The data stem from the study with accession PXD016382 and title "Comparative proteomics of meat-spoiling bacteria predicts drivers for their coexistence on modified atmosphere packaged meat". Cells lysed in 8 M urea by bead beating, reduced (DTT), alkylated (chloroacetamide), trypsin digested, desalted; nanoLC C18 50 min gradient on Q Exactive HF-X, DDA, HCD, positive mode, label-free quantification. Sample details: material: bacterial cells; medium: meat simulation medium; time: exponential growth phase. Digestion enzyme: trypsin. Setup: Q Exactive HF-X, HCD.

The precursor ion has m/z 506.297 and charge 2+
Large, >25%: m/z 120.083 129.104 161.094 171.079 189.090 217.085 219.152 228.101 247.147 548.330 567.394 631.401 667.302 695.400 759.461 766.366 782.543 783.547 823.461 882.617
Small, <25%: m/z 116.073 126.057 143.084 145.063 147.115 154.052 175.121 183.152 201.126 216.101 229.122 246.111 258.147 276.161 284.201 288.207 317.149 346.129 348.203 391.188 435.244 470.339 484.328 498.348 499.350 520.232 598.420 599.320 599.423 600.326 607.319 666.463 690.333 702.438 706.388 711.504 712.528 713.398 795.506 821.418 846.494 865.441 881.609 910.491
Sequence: SEEVPPLLK
ID confidence: high
PTMs: none
Formula: C46H78N10O15
Bonds covered: 5 of 8
Observed mass: 1010.579 Da
Order not shown by the fragments: S1-E2, P6-L8
Fragment annotation:
mz,ion
129.104,y(1)-H2O
147.115,y(1)
189.090,a(2)
217.085,b(2)
284.201,y(5)²⁺
346.129,b(3)
470.339,y(4)
567.394,y(5)
666.463,y(6)
795.506,y(7)
Probably mixed in: TSGAFIM[Oxidation]LR (2+, m/z 506.28): y(1) 175.121, b(3) 246.111, y(2) 288.207, b(4) 317.149, y(3) 435.244, y(4) 548.330, y(5) 695.400, y(7) 823.461, y(8) 910.491